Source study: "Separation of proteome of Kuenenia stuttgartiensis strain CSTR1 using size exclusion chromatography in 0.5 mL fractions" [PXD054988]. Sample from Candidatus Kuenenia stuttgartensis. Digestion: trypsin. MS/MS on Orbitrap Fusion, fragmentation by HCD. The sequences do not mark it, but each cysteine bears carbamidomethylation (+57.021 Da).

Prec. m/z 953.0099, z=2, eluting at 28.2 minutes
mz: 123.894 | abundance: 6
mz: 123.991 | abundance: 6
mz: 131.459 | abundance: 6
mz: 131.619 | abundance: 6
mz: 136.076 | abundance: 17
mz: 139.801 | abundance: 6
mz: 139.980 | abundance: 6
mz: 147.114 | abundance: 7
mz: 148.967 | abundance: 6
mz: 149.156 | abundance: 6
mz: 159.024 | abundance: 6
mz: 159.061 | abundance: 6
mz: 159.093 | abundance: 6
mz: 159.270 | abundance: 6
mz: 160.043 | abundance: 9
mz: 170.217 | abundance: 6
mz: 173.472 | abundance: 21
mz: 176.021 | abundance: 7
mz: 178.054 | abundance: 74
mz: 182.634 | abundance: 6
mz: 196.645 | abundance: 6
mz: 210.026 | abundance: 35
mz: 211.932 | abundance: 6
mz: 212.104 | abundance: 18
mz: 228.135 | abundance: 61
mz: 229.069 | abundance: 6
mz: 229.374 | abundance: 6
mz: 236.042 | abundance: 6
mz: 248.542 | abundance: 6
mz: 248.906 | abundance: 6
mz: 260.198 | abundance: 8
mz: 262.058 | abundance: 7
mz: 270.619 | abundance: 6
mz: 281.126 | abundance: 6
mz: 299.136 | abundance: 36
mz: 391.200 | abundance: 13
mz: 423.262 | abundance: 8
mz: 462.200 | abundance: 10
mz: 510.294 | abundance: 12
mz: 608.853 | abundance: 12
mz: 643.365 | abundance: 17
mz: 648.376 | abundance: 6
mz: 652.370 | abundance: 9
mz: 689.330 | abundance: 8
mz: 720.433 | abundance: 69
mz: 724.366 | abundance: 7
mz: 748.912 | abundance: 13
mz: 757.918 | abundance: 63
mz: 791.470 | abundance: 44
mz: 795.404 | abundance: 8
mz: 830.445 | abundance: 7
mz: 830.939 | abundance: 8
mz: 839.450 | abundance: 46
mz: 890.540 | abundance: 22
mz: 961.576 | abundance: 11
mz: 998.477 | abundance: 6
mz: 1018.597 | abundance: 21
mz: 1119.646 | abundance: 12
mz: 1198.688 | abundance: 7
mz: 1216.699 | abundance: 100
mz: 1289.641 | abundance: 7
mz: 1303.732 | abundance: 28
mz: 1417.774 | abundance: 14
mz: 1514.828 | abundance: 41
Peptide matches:
* LNYPNSPTGAVAPLSYLK (confidence 0.99)
Modified residues: none; Elemental formula: C88H137N21O26; Monoisotopic mass: 1904.0044 Da; Bond coverage: 15 of 17; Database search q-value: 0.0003; Protein match: LL-diaminopimelate aminotransferase (dapC, Q1Q3U7); Neutral mass: 1904.005 Da; Termini: one end was not made by the enzyme; Residues the ladder does not order: L1-N2, P13-L14
Matched peaks:
y1 +K: 147.114
y2 +L: 260.198
y3 +Y: 423.262
y4 +S: 510.294
y6 +PL: 720.433
y7 +A: 791.470
y8 +V: 890.540
y9 +A: 961.576
y10 +G: 1018.597
y11 +T: 1119.646
y12 +P: 1216.699
y12^2: 608.853
y13 +S: 1303.732
y13^2: 652.370
y14 +N: 1417.774
y15 +P: 1514.828
y15^2: 757.918
y16^2 +Y: 839.450
b2 +LN: 228.135
b3 +Y: 391.200
b6 +PNS: 689.330
y12-18: 1198.688
y13-18^2: 643.365
y15-18^2: 748.912
y16-18^2: 830.445
y16-17^2: 830.939
internal PN: 212.104
internal PNS-18: 281.126
internal PNS: 299.136
internal YPNS: 462.200
Y immonium: 136.076